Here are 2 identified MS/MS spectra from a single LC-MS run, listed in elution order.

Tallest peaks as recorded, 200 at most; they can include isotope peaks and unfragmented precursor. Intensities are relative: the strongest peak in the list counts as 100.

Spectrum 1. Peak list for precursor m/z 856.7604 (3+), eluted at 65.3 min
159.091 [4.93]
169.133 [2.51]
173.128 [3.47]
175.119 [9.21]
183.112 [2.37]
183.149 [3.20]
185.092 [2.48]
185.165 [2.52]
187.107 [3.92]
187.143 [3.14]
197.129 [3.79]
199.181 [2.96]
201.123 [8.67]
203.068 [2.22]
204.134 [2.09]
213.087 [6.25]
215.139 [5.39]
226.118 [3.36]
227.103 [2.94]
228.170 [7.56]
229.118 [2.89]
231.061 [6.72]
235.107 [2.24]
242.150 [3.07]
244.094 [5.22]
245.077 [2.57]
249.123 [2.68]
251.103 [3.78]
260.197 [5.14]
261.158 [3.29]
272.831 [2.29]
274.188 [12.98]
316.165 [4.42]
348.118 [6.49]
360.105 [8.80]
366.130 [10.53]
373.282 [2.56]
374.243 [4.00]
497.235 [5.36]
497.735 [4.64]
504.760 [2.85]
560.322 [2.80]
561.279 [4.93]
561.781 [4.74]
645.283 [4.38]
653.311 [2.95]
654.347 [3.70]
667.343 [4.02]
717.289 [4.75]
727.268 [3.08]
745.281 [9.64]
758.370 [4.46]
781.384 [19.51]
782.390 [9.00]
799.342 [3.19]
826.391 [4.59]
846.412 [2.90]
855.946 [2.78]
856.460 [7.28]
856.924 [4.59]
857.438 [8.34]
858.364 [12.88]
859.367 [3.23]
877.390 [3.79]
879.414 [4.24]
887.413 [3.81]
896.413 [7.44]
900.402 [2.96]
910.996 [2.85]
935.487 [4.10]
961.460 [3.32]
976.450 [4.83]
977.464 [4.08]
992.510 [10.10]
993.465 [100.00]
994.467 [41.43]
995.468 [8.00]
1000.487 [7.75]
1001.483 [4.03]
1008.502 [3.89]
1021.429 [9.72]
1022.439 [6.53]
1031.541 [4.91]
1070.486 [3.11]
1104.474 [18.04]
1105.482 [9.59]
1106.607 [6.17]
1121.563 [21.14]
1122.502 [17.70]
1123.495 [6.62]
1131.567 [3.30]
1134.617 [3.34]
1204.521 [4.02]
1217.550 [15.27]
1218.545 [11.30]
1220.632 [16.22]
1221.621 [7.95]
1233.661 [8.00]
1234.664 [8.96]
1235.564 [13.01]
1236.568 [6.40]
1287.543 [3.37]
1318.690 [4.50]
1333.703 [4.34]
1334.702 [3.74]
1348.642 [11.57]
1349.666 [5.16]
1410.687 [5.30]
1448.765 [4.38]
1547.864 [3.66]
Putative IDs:
1) DDEFTHLYTLIVKPDNTYEVR	confident, 99%
Matched peaks:
- 175.119: y1
- 274.188: y2
- 667.343: y5
- 781.384: y6
- 896.413: y7
- 993.465: y8
- 497.235: y8(2+)
- 1121.563: y9
- 561.279: y9(2+)
- 1220.632: y10
- 1333.703: y11
- 1547.864: y13
- 1031.541: y17(2+)
- 231.061: b2
- 360.105: b3
- 745.281: b6
- 858.364: b7
- 1021.429: b8
- 1235.564: b10
- 1348.642: b11
- 976.450: y8-17
- 727.268: b6-18
- 1104.474: b9-18
- 1217.550: b10-18
- 203.068: a2
- 717.289: a6
- 185.092: internal PD-28
- 187.143: internal TL-28
- 197.129: internal TL-18
- 201.123: internal EV-28
- 213.087: internal PD
- 215.139: internal TL
- 228.170: internal VK
- 229.118: internal EV
- 245.077: internal DE
- 249.123: internal FT
- 497.735: y8(2+) 13C
- 561.781: y9(2+) 13C
- 782.390: y6 13C
- 859.367: b7 13C
- 994.467: y8 13C
- 995.468: y8 13C2
- 1022.439: b8 13C
- 1105.482: b9-18 13C
- 1218.545: b10-18 13C
- 1236.568: b10 13C
- 1334.702: y11 13C

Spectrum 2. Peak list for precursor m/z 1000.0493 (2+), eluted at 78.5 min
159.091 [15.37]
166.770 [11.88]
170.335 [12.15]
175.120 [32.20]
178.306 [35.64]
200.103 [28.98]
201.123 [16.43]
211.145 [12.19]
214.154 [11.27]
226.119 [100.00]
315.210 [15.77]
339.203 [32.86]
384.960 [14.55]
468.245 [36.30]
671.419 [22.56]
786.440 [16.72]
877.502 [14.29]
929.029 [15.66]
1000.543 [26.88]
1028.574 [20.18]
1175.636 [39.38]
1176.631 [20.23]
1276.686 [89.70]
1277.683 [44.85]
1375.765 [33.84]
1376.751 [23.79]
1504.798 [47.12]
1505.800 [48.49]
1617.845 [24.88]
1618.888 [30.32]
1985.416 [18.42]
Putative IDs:
1) GVPQIEVTFEIDVNGILR	fairly confident, 90%
Matched peaks:
- 175.120: y1
- 671.419: y6
- 786.440: y7
- 1028.574: y9
- 1175.636: y10
- 1276.686: y11
- 1375.765: y12
- 1504.798: y13
- 339.203: internal PQI
- 468.245: internal PQIE
- 1176.631: y10 13C
- 1277.683: y11 13C
- 1505.800: y13 13C

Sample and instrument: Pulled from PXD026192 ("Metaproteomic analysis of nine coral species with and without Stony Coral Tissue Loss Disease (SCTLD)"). Recorded for this sample: organism: Pseudodiploria strigosa; material: coral nubbin (tissue with skeleton). Protease used: trypsin. Acquired on Orbitrap Fusion Lumos.